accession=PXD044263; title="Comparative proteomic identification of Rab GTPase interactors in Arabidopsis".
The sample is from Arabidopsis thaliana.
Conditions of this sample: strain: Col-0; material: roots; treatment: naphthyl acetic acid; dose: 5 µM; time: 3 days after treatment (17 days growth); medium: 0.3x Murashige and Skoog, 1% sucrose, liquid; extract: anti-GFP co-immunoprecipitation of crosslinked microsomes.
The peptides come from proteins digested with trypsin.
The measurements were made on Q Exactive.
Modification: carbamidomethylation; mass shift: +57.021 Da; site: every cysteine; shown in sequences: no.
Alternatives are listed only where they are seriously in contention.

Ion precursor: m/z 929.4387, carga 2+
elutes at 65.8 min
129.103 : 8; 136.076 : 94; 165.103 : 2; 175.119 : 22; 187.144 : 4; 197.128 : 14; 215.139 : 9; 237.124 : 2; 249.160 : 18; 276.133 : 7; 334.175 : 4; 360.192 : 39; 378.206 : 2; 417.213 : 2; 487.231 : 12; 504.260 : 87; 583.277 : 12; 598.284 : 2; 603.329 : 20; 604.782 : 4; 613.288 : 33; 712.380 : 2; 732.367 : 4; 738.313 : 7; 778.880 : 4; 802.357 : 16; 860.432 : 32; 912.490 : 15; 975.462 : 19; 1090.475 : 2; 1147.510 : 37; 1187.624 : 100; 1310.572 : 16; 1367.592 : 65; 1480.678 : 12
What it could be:
1) LTYIGYGDDQEVPMTR	secure, 99%
PTMs: none
Elemental formula: C81H124N20O28S
Error: +0.7 ppm
Share of listed intensity explained: 68%
Bond coverage: 12 of 15
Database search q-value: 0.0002
Residues the ladder does not order: L1-T2, P13-T15
Ion assignments: Y immonium 136.076; y1 175.119; a2 187.144; b2-H2O 197.128; b2 215.139; internal YIG 334.175; b3-H2O 360.192; b3 378.206; y4-NH3 487.231; y4 504.260; y5 603.329; y6 732.367; y7 860.432; y8 975.462; y9 1090.475; y10 1147.510; y11 1310.572; y12 1367.592; y13 1480.678